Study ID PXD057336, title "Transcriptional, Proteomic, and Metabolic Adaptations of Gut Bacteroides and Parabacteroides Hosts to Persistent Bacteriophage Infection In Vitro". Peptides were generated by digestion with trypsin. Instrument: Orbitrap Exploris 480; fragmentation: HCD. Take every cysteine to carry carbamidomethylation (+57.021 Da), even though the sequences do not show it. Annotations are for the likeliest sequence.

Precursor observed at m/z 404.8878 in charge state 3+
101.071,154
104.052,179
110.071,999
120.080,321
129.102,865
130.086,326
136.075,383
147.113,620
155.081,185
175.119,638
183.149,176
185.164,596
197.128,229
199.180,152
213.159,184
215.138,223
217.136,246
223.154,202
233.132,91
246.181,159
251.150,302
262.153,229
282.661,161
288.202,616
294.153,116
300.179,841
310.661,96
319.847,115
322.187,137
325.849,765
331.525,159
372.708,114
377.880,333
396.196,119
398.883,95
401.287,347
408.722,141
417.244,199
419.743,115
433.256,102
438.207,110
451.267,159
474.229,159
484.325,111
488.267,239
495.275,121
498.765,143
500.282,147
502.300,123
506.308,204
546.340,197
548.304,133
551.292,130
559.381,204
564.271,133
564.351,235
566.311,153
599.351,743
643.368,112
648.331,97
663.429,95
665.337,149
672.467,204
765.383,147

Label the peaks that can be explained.
104.052 [immonium M], 110.071 [immonium H], 129.102 [a2], 175.119 [y1], 288.202 [y2], 294.153 [b3], 398.883 [parent-H2O^3], 401.287 [y3], 438.207 [b5], 484.325 [y4-CH4SO], 551.292 [b6], 665.337 [b7]

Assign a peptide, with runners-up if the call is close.
1) GVHSGINM(+15.99)ILR, probability 0.99
Probably mixed in: HLVTIVK (2+, m/z 405.26): 147.113 [y1], 246.181 [y2], 251.150 [b2], 451.267 [b4], 559.381 [y5], 564.351 [b5], 672.467 [y6]